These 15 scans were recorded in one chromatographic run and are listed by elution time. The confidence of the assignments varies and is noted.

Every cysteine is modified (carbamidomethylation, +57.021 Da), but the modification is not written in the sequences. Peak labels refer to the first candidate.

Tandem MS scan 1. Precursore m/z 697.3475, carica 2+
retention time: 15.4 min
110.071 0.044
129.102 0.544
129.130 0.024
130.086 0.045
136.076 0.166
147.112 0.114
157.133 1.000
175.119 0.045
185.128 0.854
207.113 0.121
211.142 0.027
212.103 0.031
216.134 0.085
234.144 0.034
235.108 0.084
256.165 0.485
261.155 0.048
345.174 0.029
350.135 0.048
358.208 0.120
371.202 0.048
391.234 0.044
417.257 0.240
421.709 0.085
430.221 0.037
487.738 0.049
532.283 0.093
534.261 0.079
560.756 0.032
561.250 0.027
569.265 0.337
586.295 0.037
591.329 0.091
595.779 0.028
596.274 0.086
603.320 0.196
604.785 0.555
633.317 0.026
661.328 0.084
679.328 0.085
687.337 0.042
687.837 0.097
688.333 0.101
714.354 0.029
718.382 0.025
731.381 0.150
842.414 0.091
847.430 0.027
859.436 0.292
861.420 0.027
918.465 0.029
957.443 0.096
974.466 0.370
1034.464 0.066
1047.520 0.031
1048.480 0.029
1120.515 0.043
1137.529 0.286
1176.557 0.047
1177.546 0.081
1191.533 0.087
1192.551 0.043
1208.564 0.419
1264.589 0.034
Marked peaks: {"y1": 147.11, "y2": 261.16, "y3": 417.26, "y4": 532.28, "y5": 603.32, "y6": 731.38, "y7": 859.44, "y7++": 430.22, "y8": 974.47, "y8++": 487.74, "y9": 1137.53, "y9++": 569.27, "y10": 1208.56, "y10++": 604.79, "y11++": 661.33, "b2": 185.13, "b3": 256.17, "b5": 534.26, "y1-H2O": 129.10, "y1-NH3": 130.09, "y5-NH3": 586.30, "y6-NH3": 714.35, "y7-NH3": 842.41, "y7-NH3++": 421.71, "y8-NH3": 957.44, "y9-NH3++": 560.76, "y10-NH3": 1191.53, "y10-H2O++": 595.78, "y10-NH3++": 596.27, "a2": 157.13, "precursor-H2O++": 687.84, "precursor-NH3++": 688.33, "internal AY-CO": 207.11, "internal AY": 235.11, "internal AYD": 350.14, "imm(Y)": 136.08}
Top candidate: AIAYDQQADRNK isolated at M+1 - secure, 99%
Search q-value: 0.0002

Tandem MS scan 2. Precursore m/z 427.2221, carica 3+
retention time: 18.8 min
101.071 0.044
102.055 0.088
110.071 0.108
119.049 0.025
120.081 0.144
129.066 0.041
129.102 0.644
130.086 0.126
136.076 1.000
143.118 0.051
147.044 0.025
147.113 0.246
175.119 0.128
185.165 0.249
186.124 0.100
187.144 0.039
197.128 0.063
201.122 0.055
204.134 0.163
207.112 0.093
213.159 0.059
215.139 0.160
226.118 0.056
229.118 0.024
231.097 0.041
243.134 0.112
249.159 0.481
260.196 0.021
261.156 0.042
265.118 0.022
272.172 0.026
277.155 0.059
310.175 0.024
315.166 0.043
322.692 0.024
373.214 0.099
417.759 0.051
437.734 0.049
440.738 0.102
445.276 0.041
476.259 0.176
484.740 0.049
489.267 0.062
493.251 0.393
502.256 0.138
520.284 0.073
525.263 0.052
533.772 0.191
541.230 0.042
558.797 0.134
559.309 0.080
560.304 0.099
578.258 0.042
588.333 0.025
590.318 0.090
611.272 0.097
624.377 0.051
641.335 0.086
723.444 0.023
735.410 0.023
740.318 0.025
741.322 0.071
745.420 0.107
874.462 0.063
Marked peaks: no ion series assigned
Top candidate: unassigned

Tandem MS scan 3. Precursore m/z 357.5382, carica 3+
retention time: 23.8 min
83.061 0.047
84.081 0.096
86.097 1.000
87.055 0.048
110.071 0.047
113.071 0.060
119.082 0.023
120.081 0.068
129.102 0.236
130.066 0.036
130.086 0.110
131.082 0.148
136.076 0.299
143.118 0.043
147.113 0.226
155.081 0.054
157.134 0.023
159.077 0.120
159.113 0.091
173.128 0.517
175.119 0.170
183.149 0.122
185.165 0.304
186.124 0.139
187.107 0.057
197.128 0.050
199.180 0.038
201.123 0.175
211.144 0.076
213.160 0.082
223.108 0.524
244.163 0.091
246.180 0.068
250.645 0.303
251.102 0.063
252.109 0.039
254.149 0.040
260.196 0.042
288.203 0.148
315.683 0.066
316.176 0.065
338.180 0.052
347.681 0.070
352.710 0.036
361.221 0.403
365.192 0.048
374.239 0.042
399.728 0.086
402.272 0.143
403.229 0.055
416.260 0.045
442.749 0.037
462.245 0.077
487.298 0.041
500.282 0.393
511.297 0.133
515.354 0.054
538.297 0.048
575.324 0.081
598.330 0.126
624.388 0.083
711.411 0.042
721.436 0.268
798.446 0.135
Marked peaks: {"y1": 147.11, "y2++": 131.08, "y3": 374.24, "y4": 511.30, "y5": 598.33, "y6": 711.41, "y7": 798.45, "y7++": 399.73, "b2": 159.08, "b9++": 462.25, "y1-H2O": 129.10, "y1-NH3": 130.09, "b3-H2O": 254.15, "a3": 244.16, "internal LSH": 338.18, "internal HIN": 365.19, "imm(K-NH3)": 84.08, "imm(L/I)": 86.10, "imm(N)": 87.06, "imm(H)": 110.07}
Top candidate: ASLSLSHINK isolated at M+1 - secure, 99%
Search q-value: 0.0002

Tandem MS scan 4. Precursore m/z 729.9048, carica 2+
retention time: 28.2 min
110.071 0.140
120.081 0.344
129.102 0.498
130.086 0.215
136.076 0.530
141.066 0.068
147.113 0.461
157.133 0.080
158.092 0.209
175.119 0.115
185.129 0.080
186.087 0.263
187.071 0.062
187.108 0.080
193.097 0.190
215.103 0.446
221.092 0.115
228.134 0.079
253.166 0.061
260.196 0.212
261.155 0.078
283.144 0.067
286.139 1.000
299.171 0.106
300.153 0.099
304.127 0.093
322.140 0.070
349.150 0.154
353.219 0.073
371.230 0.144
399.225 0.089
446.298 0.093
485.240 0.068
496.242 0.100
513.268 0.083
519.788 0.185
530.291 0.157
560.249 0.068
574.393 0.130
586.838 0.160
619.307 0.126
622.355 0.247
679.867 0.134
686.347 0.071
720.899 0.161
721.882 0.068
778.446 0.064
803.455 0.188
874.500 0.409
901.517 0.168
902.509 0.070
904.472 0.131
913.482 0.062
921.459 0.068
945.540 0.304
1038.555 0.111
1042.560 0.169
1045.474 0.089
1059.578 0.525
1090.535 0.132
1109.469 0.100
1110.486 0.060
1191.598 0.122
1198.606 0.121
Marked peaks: {"y1": 147.11, "y2": 260.20, "y4": 446.30, "y5": 574.39, "y7": 803.46, "y8": 874.50, "y9": 945.54, "y10": 1059.58, "y10++": 530.29, "y11++": 586.84, "y12++": 622.36, "y13++": 679.87, "b2": 215.10, "b3": 286.14, "b4": 399.23, "b5": 513.27, "b12": 1198.61, "y1-H2O": 129.10, "y1-NH3": 130.09, "y10-NH3": 1042.56, "b5-NH3": 496.24, "a2": 187.11, "a4": 371.23, "internal AL-CO": 157.13, "internal NA-CO": 158.09, "internal AL": 185.13, "internal NA": 186.09, "internal DA": 187.07, "internal LN": 228.13, "internal ALN": 299.17, "internal DAL": 300.15}
Top candidate: VDALNAANDKSVIK isolated at M+1 - secure, 99%
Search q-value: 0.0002

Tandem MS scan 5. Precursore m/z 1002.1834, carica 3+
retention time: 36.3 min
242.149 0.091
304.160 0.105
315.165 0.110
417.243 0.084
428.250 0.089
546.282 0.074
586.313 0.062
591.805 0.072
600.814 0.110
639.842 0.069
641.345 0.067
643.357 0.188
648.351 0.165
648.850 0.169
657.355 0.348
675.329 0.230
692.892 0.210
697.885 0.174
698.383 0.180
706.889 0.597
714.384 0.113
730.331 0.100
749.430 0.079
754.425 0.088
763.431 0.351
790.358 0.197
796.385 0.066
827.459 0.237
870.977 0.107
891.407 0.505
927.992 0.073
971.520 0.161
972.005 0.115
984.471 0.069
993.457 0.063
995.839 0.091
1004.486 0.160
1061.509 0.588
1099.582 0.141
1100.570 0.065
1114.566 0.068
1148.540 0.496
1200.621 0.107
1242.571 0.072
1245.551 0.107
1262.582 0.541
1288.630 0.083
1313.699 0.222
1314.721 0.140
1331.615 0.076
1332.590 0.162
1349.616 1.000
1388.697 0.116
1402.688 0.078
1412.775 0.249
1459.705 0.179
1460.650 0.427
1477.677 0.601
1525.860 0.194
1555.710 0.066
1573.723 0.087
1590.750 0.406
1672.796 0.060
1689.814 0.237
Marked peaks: {"y2": 304.16, "y3": 417.24, "y4": 546.28, "y5": 675.33, "y6": 790.36, "y7": 891.41, "y8": 1004.49, "y9": 1061.51, "y10": 1148.54, "y11": 1262.58, "y12": 1349.62, "y13": 1477.68, "y14": 1590.75, "y15": 1689.81, "b3": 315.17, "b4": 428.25, "b6": 586.31, "b7": 714.38, "b9": 971.52, "b10": 1099.58, "b11": 1200.62, "b11++": 600.81, "b12": 1313.70, "b12++": 657.36, "b13": 1412.78, "b13++": 706.89, "b14": 1525.86, "b14++": 763.43, "b15++": 827.46, "b16++": 870.98, "b17++": 927.99, "y11-NH3": 1245.55, "y12-H2O": 1331.62, "y12-NH3": 1332.59, "y13-NH3": 1460.65, "y13-H2O++": 730.33, "y14-NH3": 1573.72, "y15-NH3": 1672.80, "b11-H2O++": 591.81, "b12-H2O++": 648.35, "b12-NH3++": 648.85, "b13-H2O++": 697.89, "b13-NH3++": 698.38, "b14-H2O++": 754.43, "precursor-NH3+++": 995.84, "internal IQ": 242.15}
Top candidate: AKDLGTQKEQTIVIQSNSGLTDEEIER isolated at M+2 - secure, 99%
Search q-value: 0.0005

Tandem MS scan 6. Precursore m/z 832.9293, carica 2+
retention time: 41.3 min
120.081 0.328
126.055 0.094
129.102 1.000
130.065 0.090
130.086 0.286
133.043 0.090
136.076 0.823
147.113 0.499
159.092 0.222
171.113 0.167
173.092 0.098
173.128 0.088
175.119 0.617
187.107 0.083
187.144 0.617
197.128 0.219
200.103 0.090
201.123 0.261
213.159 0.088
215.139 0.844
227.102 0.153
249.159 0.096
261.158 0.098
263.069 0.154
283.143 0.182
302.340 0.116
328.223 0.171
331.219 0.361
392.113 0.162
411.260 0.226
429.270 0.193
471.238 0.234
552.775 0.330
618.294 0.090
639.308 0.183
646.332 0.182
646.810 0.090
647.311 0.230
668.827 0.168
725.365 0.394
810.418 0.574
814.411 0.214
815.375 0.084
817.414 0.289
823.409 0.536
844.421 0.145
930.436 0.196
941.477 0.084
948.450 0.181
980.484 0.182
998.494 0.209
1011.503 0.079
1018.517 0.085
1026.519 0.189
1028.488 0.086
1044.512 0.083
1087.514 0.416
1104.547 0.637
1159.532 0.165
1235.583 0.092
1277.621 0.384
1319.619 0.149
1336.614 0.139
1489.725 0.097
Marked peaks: {"y1": 175.12, "y2": 331.22, "y9": 1104.55, "y9++": 552.78, "y10": 1235.58, "y10++": 618.29, "y11": 1336.61, "y11++": 668.83, "y12++": 725.37, "b2": 215.14, "b3": 328.22, "b4": 429.27, "b13": 1489.73, "y11-NH3": 1319.62, "b2-H2O": 197.13, "b4-H2O": 411.26, "b10-H2O": 1087.51, "a2": 187.14, "precursor-H2O++": 823.41, "internal SV": 187.11, "internal PE": 227.10}
Top candidate: TILTMPETMSVERR isolated at M+1 - probable, 85% / anything else - outside chance, 15%
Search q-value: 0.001

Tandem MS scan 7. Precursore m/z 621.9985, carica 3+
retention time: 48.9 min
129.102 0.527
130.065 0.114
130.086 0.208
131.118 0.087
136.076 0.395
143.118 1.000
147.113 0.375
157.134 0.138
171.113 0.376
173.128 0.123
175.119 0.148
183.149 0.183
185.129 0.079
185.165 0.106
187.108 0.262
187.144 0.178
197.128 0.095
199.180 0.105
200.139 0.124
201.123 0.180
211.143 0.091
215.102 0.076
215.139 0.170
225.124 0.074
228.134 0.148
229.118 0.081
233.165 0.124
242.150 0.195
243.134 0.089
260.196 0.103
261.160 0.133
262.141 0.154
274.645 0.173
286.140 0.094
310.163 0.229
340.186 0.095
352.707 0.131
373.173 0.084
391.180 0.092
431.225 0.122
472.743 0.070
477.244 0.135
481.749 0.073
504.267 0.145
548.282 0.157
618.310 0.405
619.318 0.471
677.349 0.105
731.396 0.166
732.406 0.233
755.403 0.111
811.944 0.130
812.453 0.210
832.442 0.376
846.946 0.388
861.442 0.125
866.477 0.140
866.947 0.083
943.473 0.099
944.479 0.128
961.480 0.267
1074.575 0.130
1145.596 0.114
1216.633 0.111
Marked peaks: {"y1": 147.11, "y2": 262.14, "y3": 391.18, "y4": 504.27, "y5": 618.31, "y6": 731.40, "y7": 832.44, "y8": 961.48, "y9": 1074.58, "y10": 1145.60, "y11": 1216.63, "y12++": 677.35, "y15++": 846.95, "b2": 171.11, "y1-H2O": 129.10, "y1-NH3": 130.09, "y3-H2O": 373.17, "y8-H2O": 943.47, "a2": 143.12, "internal PIE": 340.19, "internal PIEH": 477.24, "internal PIEHA": 548.28, "internal PIEHAA": 619.32, "y6 13C": 732.41, "y8-H2O 13C": 944.48}
Top candidate: GLPIEHAAIETINLEDK isolated at M+1 - secure, 99%
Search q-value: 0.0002

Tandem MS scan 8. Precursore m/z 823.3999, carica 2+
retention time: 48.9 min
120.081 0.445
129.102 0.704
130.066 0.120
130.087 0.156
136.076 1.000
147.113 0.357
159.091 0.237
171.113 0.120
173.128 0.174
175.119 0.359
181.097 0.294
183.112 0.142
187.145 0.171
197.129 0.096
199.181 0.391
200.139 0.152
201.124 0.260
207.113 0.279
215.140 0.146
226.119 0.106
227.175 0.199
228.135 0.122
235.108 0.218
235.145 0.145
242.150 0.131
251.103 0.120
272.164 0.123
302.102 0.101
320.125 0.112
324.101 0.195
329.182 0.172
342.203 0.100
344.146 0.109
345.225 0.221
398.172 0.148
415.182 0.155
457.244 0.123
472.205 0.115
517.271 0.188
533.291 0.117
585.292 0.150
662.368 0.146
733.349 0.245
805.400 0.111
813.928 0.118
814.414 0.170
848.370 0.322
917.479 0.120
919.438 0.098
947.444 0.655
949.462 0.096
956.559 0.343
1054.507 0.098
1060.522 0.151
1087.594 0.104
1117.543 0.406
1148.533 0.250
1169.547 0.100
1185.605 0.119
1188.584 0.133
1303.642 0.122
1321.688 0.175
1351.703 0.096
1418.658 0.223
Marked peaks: {"y1": 147.11, "y8": 956.56, "y9": 1087.59, "y11": 1321.69, "b2": 324.10, "y1-H2O": 129.10, "y1-NH3": 130.09, "imm(F)": 120.08, "imm(Y)": 136.08}
Top candidate: YCSFMPVHIYLSK isolated at M+1 - uncertain, 40% / anything else - uncertain, 60%

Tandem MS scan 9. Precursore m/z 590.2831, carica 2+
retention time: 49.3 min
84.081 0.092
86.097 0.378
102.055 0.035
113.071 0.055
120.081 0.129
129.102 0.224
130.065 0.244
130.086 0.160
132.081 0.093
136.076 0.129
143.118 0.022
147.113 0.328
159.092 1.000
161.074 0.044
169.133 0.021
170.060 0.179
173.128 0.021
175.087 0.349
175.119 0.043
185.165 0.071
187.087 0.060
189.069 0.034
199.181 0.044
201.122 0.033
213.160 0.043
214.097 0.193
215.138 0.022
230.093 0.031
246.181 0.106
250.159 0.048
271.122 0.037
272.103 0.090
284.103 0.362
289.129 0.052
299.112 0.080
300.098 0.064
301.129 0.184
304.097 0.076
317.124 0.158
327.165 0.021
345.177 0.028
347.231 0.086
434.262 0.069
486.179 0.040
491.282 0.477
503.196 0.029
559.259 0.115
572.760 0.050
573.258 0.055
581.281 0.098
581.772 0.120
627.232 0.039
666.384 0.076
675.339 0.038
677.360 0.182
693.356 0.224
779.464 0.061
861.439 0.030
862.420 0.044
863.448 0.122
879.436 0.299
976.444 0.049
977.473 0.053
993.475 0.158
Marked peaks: {"y1": 147.11, "y2": 246.18, "y3": 347.23, "y4": 434.26, "y5": 491.28, "y6": 677.36, "y7": 879.44, "y8": 993.48, "b2": 301.13, "y1-H2O": 129.10, "y1-NH3": 130.09, "y8-NH3": 976.44, "b2-NH3": 284.10, "b3-NH3": 486.18, "precursor-H2O++": 581.28, "precursor-NH3++": 581.77, "internal TV-CO": 173.13, "internal TV": 201.12, "internal NW[Oxidation]-CO": 289.13, "internal NW[Oxidation]": 317.12, "internal GSTV": 345.18, "imm(K-NH3)": 84.08, "imm(W)": 159.09}
Top candidate: WNW[Oxidation]WGSTVK - favoured, 70% / anything else - outside chance, 30%

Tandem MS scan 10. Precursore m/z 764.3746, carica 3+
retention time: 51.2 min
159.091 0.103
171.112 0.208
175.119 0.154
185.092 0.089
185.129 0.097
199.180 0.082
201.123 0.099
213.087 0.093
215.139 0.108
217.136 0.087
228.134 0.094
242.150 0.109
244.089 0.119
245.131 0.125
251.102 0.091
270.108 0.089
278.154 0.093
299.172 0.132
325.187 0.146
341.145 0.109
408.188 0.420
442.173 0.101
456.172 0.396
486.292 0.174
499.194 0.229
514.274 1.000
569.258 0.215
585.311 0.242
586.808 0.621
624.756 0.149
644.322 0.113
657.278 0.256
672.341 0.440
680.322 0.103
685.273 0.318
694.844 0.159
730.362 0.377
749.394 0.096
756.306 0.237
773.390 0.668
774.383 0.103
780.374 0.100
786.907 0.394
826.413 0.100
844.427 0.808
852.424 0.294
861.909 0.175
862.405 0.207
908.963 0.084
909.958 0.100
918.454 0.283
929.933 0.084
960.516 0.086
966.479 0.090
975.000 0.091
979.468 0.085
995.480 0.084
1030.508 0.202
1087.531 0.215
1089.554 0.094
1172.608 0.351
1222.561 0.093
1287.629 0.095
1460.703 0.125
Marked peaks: {"y2": 278.15, "y9": 960.52, "y11": 1172.61, "y11++": 586.81, "y12": 1287.63, "y12++": 644.32, "y13++": 694.84, "y14++": 730.36, "y15++": 786.91, "y16++": 852.42, "y17++": 908.96, "y18++": 966.48, "y20++": 1030.51, "b2-H2O": 213.09, "b3-H2O": 270.11, "b4-H2O": 341.15, "b5-H2O": 456.17, "b6-H2O": 569.26, "internal GIA": 242.15}
Top candidate: ETGADLMLATDPDADRVGIAMK isolated at M+1 - secure, 99%
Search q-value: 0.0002

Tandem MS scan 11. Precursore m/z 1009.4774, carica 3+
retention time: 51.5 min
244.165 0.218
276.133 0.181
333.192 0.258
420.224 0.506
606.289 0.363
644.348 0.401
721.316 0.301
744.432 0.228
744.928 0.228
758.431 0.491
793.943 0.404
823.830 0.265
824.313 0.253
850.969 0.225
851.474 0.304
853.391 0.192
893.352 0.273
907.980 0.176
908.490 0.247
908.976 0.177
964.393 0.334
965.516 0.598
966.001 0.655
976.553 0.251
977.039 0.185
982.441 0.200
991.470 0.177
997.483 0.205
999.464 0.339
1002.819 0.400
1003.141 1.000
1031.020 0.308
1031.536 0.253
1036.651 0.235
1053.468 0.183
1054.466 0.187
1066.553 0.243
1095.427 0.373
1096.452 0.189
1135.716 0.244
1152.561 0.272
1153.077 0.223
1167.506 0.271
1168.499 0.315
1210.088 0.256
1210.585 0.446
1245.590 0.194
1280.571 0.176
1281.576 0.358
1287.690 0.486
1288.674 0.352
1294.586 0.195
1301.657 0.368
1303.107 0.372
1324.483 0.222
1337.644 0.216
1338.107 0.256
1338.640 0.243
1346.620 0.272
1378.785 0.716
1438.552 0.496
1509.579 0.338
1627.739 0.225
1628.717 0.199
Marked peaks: {"y2": 333.19, "y3": 420.22, "y5": 606.29, "y6": 721.32, "y8": 893.35, "y9": 964.39, "y10": 1095.43, "y13": 1438.55, "y14": 1509.58, "y15++": 823.83, "b9": 1036.65, "b10": 1135.72, "b13": 1378.79, "b14++": 758.43, "b15++": 793.94, "b16++": 850.97, "b17++": 907.98, "b18++": 965.52, "b19++": 1031.02, "b20++": 1066.55, "b22++": 1152.56, "b23++": 1210.09, "b24++": 1245.59, "b25++": 1303.11, "b26++": 1346.62, "b25-NH3++": 1294.59, "b26-H2O++": 1337.64, "b26-NH3++": 1338.11, "precursor-H2O+++": 1002.82, "precursor-NH3+++": 1003.14, "b16++ 13C": 851.47, "b23++ 13C": 1210.59}
Top candidate: NVILRPLMVVAGDHANNDMAGDDADSWK isolated at M+2 - secure, 99%
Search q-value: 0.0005

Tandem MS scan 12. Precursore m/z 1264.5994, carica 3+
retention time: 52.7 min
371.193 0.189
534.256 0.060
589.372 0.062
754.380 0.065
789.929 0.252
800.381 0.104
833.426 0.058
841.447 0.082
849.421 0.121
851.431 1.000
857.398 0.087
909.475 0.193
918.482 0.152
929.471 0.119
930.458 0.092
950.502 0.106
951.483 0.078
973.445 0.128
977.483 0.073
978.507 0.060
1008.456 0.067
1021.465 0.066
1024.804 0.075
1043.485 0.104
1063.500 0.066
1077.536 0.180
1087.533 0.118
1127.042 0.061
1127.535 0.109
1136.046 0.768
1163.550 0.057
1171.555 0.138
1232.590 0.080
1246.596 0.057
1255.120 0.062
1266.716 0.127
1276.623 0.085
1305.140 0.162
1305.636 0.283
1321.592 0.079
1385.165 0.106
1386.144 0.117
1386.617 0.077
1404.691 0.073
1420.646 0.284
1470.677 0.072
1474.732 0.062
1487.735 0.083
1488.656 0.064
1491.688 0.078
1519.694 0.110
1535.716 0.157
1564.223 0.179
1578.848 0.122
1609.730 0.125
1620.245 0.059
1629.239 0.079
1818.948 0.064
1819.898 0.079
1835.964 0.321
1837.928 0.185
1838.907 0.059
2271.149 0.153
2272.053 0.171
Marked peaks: {"y6": 754.38, "y7": 851.43, "y8": 950.50, "y21++": 1136.05, "y22++": 1171.56, "y24++": 1276.62, "y25++": 1305.14, "y26++": 1385.17, "y29++": 1535.72, "y30++": 1564.22, "b3": 371.19, "b4": 534.26, "b9": 1021.47, "b14": 1519.69, "b27++": 1420.65, "y7-H2O": 833.43, "y21-H2O++": 1127.04, "y21-NH3++": 1127.54, "y31-NH3++": 1620.25, "a14": 1491.69, "y25++ 13C": 1305.64}
Top candidate: LEQYEGPGFCGPLAPGTGGPFTTCHAHVPPESFFK isolated at M+2 - probable, 90%
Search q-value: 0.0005
Source protein: IgGFc-binding protein (FCGBP, Q9Y6R7)
Organism: Homo sapiens

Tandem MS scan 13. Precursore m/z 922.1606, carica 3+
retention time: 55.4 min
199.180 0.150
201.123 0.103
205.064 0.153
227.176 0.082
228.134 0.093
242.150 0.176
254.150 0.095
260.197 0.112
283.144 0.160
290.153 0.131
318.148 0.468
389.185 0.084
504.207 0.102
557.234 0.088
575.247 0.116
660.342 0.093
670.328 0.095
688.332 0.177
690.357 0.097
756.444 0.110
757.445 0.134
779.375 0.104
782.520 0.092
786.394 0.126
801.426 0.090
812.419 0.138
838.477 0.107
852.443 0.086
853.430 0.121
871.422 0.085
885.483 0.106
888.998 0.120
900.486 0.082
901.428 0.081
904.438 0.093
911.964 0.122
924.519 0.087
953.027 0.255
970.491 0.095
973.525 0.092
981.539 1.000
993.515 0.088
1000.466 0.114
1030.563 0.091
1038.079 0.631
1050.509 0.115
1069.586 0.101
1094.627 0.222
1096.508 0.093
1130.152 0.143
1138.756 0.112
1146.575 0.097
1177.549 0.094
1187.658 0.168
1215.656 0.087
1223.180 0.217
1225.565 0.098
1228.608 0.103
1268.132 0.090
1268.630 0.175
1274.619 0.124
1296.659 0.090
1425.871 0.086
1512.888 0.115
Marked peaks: {"y2": 260.20, "y7": 782.52, "y13": 1425.87, "y14": 1512.89, "y15++": 838.48, "y16++": 889.00, "y17++": 924.52, "y18++": 953.03, "y19++": 981.54, "y20++": 1038.08, "y21++": 1094.63, "b6": 575.25, "b7": 688.33, "b8": 801.43, "b6-H2O": 557.23, "b7-H2O": 670.33, "a7": 660.34, "internal LGG": 228.13, "internal GIA": 242.15}
Top candidate: MGIADSLLGGATYSTADTVRPALQLIK isolated at M+2 - probable, 90%
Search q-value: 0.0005

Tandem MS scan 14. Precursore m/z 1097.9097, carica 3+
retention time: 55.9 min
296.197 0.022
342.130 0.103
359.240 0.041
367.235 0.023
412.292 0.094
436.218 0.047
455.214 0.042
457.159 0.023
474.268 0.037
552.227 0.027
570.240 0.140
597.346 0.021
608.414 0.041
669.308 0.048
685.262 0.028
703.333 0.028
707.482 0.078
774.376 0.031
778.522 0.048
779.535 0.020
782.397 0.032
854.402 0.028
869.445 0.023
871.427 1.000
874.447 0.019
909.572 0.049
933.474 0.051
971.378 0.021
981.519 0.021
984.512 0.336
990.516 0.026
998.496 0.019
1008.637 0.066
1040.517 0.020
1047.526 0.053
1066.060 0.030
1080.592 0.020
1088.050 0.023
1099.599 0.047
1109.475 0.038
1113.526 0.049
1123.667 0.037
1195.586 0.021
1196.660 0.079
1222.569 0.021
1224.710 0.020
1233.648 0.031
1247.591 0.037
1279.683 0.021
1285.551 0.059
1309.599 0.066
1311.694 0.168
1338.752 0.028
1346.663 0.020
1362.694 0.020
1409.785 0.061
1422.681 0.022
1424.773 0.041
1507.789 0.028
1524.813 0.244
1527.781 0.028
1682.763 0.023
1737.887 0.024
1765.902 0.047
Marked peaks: {"y3": 359.24, "y4": 474.27, "y6": 703.33, "y7": 774.38, "y8": 871.43, "y8++": 436.22, "y9": 984.51, "y11": 1196.66, "y12": 1311.69, "y13": 1424.77, "y16": 1765.90, "b4": 412.29, "b6": 608.41, "b7": 707.48, "b8": 778.52, "b10": 1008.64, "b12": 1224.71, "b13": 1338.75, "b14": 1409.79, "b15": 1524.81, "b18++": 933.47, "b20++": 1047.53, "y8-NH3": 854.40, "y16-H2O++": 874.45, "y23-H2O++": 1247.59, "b6-NH3++": 296.20, "b15-NH3": 1507.79, "b21-H2O++": 1088.05, "internal PDE": 342.13, "internal GIPV": 367.24, "internal PDEI": 455.21, "internal DPDE": 457.16, "internal PDEID": 570.24, "internal PVVAMV": 597.35, "internal PDEIDV": 669.31}
Top candidate: KLGIPVVAMVDTNADPDEIDVIIPANDDAIR isolated at M+2 - secure, 99%
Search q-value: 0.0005

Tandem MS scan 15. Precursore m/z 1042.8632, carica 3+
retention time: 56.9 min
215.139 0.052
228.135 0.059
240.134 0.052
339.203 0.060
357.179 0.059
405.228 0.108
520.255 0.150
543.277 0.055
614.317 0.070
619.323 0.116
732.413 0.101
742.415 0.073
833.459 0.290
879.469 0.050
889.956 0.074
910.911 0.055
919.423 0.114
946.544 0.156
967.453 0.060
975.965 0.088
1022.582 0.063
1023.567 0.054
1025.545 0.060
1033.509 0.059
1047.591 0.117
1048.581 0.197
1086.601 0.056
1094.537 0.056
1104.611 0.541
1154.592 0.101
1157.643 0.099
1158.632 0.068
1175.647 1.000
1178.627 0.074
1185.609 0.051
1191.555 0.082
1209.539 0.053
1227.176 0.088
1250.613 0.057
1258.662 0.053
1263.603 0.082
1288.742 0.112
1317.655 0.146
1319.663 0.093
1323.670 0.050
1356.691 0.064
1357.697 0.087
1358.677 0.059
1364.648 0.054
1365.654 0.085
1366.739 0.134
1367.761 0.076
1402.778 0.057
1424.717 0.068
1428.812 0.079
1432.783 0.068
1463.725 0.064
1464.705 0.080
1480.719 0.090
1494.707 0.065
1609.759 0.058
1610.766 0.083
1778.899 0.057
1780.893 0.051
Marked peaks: {"y3": 405.23, "y4": 520.26, "y5": 619.32, "y6": 732.41, "y7": 833.46, "y8": 946.54, "y9": 1047.59, "y10": 1104.61, "y11": 1175.65, "y12": 1288.74, "y13": 1402.78, "b3": 228.14, "b4": 357.18, "b6": 543.28, "b7": 614.32, "b8": 742.42, "b10": 1025.55, "b11": 1154.59, "b12": 1317.66, "b13": 1480.72, "b14": 1609.76, "b16++": 919.42, "b17++": 975.97, "y10-H2O": 1086.60, "y11-H2O": 1157.64, "y11-NH3": 1158.63, "b16-NH3++": 910.91, "b17-NH3++": 967.45, "internal TL": 215.14, "b14 13C": 1610.77}
Top candidate: AVGESVAKPWEYYENNIAGTLTLVDVMR isolated at M+1 - secure, 99%
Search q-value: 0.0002

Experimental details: Cleavage enzyme: trypsin.